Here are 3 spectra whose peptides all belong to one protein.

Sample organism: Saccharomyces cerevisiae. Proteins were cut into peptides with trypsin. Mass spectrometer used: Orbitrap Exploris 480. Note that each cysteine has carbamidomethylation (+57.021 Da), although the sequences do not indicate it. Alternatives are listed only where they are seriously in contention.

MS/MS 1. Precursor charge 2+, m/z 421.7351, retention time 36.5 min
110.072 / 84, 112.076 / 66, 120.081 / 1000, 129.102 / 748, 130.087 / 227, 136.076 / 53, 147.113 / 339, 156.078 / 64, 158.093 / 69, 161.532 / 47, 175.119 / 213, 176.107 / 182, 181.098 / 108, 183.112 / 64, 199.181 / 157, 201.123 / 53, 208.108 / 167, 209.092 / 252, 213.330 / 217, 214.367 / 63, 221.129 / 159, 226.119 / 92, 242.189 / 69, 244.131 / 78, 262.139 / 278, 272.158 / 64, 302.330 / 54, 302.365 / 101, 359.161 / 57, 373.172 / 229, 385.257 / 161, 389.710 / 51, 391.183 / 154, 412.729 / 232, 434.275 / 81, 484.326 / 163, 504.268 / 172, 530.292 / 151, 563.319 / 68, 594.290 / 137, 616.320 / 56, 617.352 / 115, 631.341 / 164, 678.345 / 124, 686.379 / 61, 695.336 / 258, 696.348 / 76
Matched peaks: 147.113 y(1), 262.139 y(2), 391.183 y(3), 504.268 y(4), 617.352 y(5), 226.119 b(2), 696.348 b(6), 129.102 y(1)-H2O, 130.087 y(1)-NH3, 244.131 y(2)-H2O, 373.172 y(3)-H2O, 208.108 b(2)-H2O, 209.092 b(2)-NH3, 434.275 b(4)-H2O, 563.319 b(5)-H2O, 678.345 b(6)-H2O, 412.729 precursor-H2O++
Candidate: QPLIEDK [secure, 99%]

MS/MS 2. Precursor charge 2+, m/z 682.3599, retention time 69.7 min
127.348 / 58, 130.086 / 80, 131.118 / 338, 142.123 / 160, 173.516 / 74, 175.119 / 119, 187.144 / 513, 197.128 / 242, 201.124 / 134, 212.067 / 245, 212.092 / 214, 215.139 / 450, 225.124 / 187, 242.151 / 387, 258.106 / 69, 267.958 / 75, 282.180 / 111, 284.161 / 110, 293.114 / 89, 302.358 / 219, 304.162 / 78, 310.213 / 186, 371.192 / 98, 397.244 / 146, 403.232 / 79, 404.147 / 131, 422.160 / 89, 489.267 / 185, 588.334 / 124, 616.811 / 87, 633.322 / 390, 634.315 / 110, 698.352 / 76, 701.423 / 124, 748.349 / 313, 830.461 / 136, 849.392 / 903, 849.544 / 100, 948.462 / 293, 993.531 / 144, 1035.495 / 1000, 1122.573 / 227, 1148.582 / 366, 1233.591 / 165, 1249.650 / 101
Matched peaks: 489.267 y(4), 588.334 y(5), 701.423 y(6), 830.461 y(7), 993.531 y(8), 1122.573 y(9), 242.151 b(2), 371.192 b(3), 130.086 y(1)-NH3, 1233.591 y(10)-NH3, 616.811 y(10)-H2O++, 225.124 b(2)-NH3, 404.147 int EYE-H2O, 422.160 int EYE
Candidate: IQEYELVNVEK [secure, 99%]
Further peaks fit a co-eluting peptide: LTISVTDTEVER/2 at m/z 681.86, with 175.119 y(1), 215.139 b(2), 304.162 y(2), 403.232 y(3), 633.322 y(5), 748.349 y(6), 849.392 y(7), 948.462 y(8), 1035.495 y(9), 1148.582 y(10)

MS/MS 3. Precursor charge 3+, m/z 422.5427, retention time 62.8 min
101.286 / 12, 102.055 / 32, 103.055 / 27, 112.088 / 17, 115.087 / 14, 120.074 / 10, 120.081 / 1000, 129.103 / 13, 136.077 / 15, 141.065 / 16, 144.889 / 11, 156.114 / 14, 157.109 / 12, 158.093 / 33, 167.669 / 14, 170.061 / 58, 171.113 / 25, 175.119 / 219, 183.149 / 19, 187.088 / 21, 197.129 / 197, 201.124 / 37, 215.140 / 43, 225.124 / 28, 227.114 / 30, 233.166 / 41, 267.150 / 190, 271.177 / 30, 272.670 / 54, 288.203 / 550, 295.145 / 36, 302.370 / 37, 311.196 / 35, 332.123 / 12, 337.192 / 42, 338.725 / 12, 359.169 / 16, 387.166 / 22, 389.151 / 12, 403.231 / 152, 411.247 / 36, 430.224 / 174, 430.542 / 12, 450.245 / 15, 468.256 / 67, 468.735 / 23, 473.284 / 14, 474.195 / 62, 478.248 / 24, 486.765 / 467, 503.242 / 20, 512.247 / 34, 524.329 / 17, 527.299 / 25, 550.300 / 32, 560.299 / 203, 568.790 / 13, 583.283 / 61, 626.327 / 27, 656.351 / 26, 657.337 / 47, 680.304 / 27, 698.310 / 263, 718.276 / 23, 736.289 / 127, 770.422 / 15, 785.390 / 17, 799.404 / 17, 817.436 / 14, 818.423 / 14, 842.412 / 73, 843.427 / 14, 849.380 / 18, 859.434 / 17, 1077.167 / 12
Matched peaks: 175.119 y(1), 288.203 y(2), 403.231 y(3), 550.300 y(4), 468.735 y(7)++, 512.247 y(8)++, 568.790 y(9)++, 157.109 y(1)-H2O, 158.093 y(1)-NH3, 271.177 y(2)-NH3, 503.242 y(8)-H2O++, 225.124 b(2)-H2O, 468.256 b(4)-H2O, 583.283 b(5)-H2O, 698.310 b(6)-H2O, 102.055 a(1), 215.140 a(2), 201.124 int LS, 359.169 int SRD, 387.166 int RDD, 474.195 int SRDD, 112.088 imm. R-NH3, 120.081 imm. F
Candidate: ELSRDDFDIR [secure, 99%]

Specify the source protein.
Large ribosomal subunit protein mL38 (MRPL35, Q06678).

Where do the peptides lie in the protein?
IQEYELVNVEK (211-221), QPLIEDK (296-302), ELSRDDFDIR (314-323).

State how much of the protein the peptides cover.
8% (28 of 367 residues).